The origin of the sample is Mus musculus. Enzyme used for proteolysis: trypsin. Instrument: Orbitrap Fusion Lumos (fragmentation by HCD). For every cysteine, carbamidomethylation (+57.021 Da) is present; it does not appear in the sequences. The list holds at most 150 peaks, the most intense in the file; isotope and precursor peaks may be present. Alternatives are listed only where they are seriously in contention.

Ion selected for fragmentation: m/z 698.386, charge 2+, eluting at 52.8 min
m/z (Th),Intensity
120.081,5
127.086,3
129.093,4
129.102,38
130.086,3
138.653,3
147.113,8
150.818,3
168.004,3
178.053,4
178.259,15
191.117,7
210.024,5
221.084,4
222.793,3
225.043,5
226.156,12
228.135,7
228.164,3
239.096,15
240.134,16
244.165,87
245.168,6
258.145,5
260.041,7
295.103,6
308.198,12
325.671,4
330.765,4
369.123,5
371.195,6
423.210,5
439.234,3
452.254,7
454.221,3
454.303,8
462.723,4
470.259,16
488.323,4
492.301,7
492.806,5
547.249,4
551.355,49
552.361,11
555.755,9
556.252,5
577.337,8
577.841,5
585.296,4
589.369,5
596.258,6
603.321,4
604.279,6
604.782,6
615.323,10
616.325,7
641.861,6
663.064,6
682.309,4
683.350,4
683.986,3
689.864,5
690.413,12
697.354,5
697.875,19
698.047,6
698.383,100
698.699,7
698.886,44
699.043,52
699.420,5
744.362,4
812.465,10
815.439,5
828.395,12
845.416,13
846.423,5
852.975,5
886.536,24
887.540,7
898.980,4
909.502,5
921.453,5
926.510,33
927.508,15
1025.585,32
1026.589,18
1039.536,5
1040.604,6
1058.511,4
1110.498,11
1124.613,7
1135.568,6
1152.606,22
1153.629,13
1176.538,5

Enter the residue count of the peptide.
Its length is 12 residues.

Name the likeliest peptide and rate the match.
(ac)-AEKVNNFPPLPK 99%

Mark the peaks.
147.113 (y1); 244.165 (y2); 454.303 (y4); 551.355 (y5); 812.465 (y7); 926.510 (y8); 1025.585 (y9); 577.337 (y10^2+); 641.861 (y11^2+); 371.195 (b3); 470.259 (b4); 845.416 (b7); 423.210 (b7^2+); 1152.606 (b10); 129.102 (y1-H2O); 130.086 (y1-NH3); 226.156 (y2-H2O); 452.254 (b4-H2O); 828.395 (b7-NH3); 1135.568 (b10-NH3); 1124.613 (a10); 689.864 (precursor-NH3^2+); 698.383 (precursor^2+); 240.134 (int. EK-H2O); 258.145 (int. EK); 308.198 (int. PPL); 120.081 (immonium F); 245.168 (y2 M+1); 552.361 (y5 M+1); 577.841 (y10^2+ M+1); 698.886 (precursor^2+ M+1); 846.423 (b7 M+1); 927.508 (y8 M+1); 1026.589 (y9 M+1)
Looks chimeric with: CDLHRLEEGPPVTTVLTR/3 at m/z 698.36, with 589.369 (y5); 682.309 (b5); 690.413 (y6); 886.536 (y8); 1040.604 (y10); 1110.498 (b9)